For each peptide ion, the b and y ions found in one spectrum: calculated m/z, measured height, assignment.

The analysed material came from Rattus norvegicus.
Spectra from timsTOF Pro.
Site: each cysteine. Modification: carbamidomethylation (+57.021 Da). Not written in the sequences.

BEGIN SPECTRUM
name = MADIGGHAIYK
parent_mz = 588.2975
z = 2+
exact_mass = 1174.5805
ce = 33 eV
#m/e	intensity	Ion
318.112	990	b3
423.260	291	y3
494.297	799	y4
688.378	581	y6
745.399	999	y7
858.483	173	y8
973.510	472	y9
1029.482	336	b10
1044.547	663	y10
END SPECTRUM

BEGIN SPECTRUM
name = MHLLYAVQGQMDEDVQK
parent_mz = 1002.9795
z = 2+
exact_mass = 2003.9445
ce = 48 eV
#m/e	intensity	Ion
275.171	551	y2
382.191	461	b3
489.267	115	y4
495.275	679	b4
618.309	435	y5
658.338	704	b5
729.375	858	b6
828.444	320	b7
1013.524	256	b9
1049.457	640	y9
1177.515	999	y10
1276.584	717	y11
1510.684	141	y13
END SPECTRUM

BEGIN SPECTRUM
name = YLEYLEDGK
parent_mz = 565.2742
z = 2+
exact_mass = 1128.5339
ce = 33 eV
#m/e	intensity	Ion
277.155	652	b2
319.161	999	y3
406.197	505	b3
561.288	925	y5
569.261	673	b4
724.351	683	y6
853.394	820	y7
926.414	852	b7
966.478	579	y8
END SPECTRUM

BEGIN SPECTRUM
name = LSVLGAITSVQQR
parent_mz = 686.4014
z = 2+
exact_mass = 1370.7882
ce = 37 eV
#m/e	intensity	Ion
300.192	572	b3
530.305	578	y4
541.334	391	b6
617.337	518	y5
718.384	343	y6
831.468	999	y7
902.505	283	y8
941.567	349	b10
959.527	379	y9
1072.611	247	y10
END SPECTRUM

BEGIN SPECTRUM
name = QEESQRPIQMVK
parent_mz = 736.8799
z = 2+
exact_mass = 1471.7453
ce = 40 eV
#m/e	intensity	Ion
246.181	446	y2
258.108	999	b2
377.222	350	y3
505.280	164	y4
968.480	192	b8
1086.609	68	y9
1096.538	260	b9
1215.651	226	y10
1227.579	378	b10
END SPECTRUM

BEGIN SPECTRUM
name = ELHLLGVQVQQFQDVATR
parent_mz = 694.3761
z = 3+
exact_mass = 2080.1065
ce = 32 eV
#m/e	intensity	Ion
347.204	462	y3
445.758	120	b8(2+)
446.272	354	y4
493.277	148	b4
495.293	953	b9(2+)
546.775	474	y9(2+)
561.299	422	y5
596.309	502	y10(2+)
623.351	194	b11(2+)
663.382	480	b6
689.358	508	y6
762.451	599	b7
794.926	371	y14(2+)
818.428	405	b14(2+)
836.426	999	y7
851.468	400	y15(2+)
867.962	445	b15(2+)
890.509	617	b8
919.997	57	y16(2+)
964.485	354	y8
989.578	502	b9
1092.543	274	y9
1117.636	337	b10
1191.612	137	y10
1245.695	491	b11
END SPECTRUM

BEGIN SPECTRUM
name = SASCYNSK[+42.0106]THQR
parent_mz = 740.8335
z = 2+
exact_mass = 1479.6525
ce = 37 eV
#m/e	intensity	Ion
303.178	877	y2
406.139	644	b4
440.236	999	y3
541.284	477	y4
569.202	766	b5
711.390	733	y5
798.422	322	y6
912.465	122	y7
1075.528	511	y8
1178.490	444	b10
1235.559	544	y9
1306.548	255	b11
END SPECTRUM

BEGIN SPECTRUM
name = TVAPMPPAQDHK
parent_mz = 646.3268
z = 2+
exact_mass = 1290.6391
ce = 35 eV
#m/e	intensity	Ion
369.213	648	b4
399.199	420	y3
500.254	579	b5
527.257	564	y4
695.347	374	y6
765.396	503	b8
792.400	999	y7
923.440	420	y8
1020.493	694	y9
1091.530	153	y10
END SPECTRUM

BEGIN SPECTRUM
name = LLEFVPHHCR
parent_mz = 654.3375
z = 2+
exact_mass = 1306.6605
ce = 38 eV
#m/e	intensity	Ion
356.218	441	b3
472.209	549	y3
503.286	541	b4
706.320	999	y5
805.389	475	y6
952.457	425	y7
1081.500	158	y8
END SPECTRUM

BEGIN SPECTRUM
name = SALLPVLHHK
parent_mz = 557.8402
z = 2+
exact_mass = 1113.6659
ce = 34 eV
#m/e	intensity	Ion
272.160	170	b3
284.172	372	y2
385.245	181	b4
421.231	293	y3
534.315	307	y4
633.383	78	y5
730.436	999	y6
843.520	191	y7
956.604	215	y8
968.568	78	b9
1027.641	191	y9
END SPECTRUM